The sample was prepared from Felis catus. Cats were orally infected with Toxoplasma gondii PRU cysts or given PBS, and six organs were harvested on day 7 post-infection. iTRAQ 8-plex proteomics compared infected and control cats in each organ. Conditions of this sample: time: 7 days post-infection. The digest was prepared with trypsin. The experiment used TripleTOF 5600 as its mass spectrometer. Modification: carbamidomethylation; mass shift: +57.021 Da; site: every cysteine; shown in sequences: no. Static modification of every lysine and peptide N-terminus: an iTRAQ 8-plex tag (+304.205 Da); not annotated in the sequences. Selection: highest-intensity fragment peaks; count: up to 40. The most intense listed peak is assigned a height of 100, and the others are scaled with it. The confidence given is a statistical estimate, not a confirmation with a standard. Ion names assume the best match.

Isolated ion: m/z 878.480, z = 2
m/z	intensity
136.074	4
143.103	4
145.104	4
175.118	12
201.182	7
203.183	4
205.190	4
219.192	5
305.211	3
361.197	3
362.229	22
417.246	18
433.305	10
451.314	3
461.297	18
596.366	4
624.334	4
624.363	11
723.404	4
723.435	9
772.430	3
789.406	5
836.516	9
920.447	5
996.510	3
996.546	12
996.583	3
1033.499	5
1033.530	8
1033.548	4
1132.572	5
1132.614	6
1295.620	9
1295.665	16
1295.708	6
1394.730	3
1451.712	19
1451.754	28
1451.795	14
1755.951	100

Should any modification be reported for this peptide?
No, none to report.

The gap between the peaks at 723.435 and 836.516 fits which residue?
The residue mass of leucine or isoleucine (L/I) is 113.084, which matches the gap of 113.081.

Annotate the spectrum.
- 175.118: y1 +R
- 417.246: y3 +LE
- 789.406: y7
- 920.447: y8 +M
- 1033.530: y9 +L
- 1295.665: y11 +YV
- 1394.730: y12 +V
- 362.229: b1 +G
- 461.297: b2 +V
- 624.363: b3 +Y
- 723.435: b4 +V
- 836.516: b5 +L
- 433.305: a2
- 596.366: a3
- 1755.951: precursor
- 136.074: immonium Y
- 305.211: intact tag

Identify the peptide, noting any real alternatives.
GVYVLMSGLDLER, 0.99

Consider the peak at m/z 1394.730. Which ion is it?
The peak at m/z 1394.730 belongs to y12, i.e. the last 12 residues (VYVLMSGLDLER), charge 1+.